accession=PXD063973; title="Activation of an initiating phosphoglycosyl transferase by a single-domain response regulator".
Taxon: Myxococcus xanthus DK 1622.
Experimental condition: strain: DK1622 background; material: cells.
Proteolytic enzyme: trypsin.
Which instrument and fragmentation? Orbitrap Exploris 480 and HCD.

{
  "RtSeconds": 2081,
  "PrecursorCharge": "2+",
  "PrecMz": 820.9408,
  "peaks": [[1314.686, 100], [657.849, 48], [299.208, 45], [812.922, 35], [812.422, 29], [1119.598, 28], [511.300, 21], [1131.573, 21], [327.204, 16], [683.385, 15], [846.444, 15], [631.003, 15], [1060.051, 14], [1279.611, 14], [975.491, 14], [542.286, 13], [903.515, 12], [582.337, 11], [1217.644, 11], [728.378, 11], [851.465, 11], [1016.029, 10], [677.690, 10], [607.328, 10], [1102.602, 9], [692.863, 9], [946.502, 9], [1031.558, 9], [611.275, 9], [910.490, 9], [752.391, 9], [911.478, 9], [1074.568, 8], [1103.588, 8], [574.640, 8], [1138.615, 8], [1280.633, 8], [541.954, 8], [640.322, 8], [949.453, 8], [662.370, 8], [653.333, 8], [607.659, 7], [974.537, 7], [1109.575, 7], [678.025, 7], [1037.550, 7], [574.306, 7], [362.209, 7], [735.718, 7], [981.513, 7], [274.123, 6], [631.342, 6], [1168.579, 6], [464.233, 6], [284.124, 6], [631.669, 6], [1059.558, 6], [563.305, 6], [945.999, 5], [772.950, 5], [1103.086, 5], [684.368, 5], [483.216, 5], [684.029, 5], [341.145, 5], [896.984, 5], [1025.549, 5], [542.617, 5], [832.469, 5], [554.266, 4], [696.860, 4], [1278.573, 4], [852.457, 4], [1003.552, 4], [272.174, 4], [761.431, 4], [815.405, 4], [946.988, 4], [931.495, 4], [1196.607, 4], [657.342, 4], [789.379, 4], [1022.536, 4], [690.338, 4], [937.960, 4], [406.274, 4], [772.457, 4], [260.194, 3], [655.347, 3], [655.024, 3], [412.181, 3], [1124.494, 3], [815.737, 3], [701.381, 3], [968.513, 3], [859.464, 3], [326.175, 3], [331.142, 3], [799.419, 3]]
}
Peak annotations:
m/z 284.124: PDA internal
m/z 299.208: a4
m/z 327.204: b4
m/z 341.145: PDAG internal
m/z 412.181: PDAGA internal
m/z 464.233: y3
m/z 563.305: y4
m/z 657.849: y13++
m/z 662.370: y5
m/z 761.431: y6
m/z 812.422: precursor-NH3++
m/z 812.922: precursor-NH3++ isotope
m/z 832.469: y7
m/z 903.515: y8
m/z 974.537: y9
m/z 1031.558: y10
m/z 1102.602: y11
m/z 1217.644: y12
m/z 1314.686: y13
Peptide candidates:
1. AVGVPDAGAAAVVVWMK (0.90)
Modifications: none
Precursor error: -5.2 ppm
Matched intensity: 38%
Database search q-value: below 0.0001
Neutral mass: 1639.867 Da